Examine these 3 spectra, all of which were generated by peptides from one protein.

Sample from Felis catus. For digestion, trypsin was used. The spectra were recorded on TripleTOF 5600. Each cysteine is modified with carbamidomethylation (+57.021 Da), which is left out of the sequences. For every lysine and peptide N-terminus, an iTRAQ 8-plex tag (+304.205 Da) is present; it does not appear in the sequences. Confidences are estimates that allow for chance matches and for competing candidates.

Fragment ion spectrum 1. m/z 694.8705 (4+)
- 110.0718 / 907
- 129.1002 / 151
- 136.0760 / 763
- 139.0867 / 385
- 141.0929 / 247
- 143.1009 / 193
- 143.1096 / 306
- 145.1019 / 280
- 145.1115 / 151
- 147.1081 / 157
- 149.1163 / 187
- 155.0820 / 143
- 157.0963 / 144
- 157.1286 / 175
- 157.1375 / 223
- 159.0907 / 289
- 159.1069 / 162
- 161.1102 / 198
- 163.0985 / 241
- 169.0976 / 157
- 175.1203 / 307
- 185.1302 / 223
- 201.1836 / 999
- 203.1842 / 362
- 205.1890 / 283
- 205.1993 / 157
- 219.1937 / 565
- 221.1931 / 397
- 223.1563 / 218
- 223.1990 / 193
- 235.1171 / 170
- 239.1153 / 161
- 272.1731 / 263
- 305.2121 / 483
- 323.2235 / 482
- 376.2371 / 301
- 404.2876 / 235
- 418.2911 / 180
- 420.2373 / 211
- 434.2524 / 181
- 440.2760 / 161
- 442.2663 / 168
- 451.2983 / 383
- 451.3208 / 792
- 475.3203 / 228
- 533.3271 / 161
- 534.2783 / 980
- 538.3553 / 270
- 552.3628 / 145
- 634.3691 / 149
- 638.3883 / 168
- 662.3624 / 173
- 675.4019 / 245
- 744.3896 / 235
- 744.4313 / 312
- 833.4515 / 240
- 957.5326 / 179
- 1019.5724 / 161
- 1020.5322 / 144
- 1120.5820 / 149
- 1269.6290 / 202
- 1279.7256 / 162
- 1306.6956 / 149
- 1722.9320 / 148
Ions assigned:
  451.3208 y1 +K
  538.3553 y2 +S
  675.4019 y3 +H
  1020.5322 y6 +VMD
  420.2373 b1 +D
  534.2783 b2 +N
  744.4313 b4 +PL
  957.5326 b6 +VN
  1120.5820 b7 +Y
  110.0718 immonium H
  136.0760 immonium Y
  305.2121 tag ion
Leading candidate: DNPLVNYTHIPSTVMDHSK, firm, 99%

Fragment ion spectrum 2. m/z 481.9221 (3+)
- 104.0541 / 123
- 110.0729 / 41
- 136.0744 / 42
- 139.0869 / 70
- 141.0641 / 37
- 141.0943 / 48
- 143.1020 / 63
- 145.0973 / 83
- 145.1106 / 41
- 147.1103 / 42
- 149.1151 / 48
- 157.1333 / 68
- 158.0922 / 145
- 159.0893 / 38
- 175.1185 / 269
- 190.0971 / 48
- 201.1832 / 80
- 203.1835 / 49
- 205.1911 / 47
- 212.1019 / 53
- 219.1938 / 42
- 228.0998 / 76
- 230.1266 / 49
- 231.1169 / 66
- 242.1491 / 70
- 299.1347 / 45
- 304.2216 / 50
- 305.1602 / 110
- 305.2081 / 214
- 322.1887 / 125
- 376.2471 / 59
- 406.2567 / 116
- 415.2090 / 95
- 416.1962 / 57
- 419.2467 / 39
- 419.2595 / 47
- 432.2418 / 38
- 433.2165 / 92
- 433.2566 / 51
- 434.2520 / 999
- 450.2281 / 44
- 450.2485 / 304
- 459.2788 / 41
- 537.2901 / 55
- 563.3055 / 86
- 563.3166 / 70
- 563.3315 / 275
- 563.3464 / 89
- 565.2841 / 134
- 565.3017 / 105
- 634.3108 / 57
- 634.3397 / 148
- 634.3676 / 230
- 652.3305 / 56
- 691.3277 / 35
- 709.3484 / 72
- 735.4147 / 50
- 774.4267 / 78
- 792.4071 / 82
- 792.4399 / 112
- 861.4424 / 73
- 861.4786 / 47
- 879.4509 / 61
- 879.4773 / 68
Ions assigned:
  175.1185 y1 +R
  322.1887 y2 +F
  450.2485 y3 +Q
  563.3315 y4 +L
  634.3676 y5 +A
  735.4147 y6 +T
  792.4399 y7 +G
  879.4773 y8 +S
  434.2520 b1 +E
  565.3017 b2 +M
  652.3305 b3 +S
  709.3484 b4 +G
  158.0922 y1-17
  305.1602 y2-17
  433.2165 y3-17
  774.4267 y7-18
  634.3108 b3-18
  691.3277 b4-18
  406.2567 a1
  242.1491 internal LQ
  104.0541 immonium M
Leading candidate: EMSGTALQFR, firm, 99%

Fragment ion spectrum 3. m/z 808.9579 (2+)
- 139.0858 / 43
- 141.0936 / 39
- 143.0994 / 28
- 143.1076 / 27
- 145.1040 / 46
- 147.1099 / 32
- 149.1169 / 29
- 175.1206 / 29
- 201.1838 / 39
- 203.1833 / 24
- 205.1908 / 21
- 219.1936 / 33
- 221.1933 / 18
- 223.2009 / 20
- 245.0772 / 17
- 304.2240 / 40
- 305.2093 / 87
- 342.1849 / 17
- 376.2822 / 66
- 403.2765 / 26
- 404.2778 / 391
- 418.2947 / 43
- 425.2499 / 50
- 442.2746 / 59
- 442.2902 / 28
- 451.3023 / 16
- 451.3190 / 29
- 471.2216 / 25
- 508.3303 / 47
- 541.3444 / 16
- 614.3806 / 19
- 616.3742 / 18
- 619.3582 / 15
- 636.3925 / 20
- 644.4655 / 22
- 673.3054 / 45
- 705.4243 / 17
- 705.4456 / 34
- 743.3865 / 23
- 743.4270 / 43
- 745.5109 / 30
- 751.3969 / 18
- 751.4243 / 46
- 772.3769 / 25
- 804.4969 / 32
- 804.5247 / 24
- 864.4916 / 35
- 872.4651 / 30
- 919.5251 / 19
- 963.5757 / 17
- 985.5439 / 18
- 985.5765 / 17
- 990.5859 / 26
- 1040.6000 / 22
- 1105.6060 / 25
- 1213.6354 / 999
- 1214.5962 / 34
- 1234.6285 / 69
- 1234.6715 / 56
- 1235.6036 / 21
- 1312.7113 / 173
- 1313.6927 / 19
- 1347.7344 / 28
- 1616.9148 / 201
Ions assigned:
  175.1206 y1 +R
  442.2746 y4 +PGL
  541.3444 y5 +V
  743.4270 y7 +MA
  872.4651 y8 +E
  985.5439 y9 +L
  1213.6354 y11 +PM
  404.2778 b1 +V
  425.2499 y4-17
  376.2822 a1
  1616.9148 prec
  342.1849 internal PML
  471.2216 internal PMLE
  673.3054 internal PMLEMA
  305.2093 tag ion
Leading candidate: VPMLEMAVPGLR, firm, 99%

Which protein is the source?
Sulfotransferase (SULT1B1, M3W895).

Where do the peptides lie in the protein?
VPMLEMAVPGLR (79-90), DNPLVNYTHIPSTVMDHSK (235-253), EMSGTALQFR (284-293).

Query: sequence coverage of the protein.
They cover 41 of 296 residues (14%).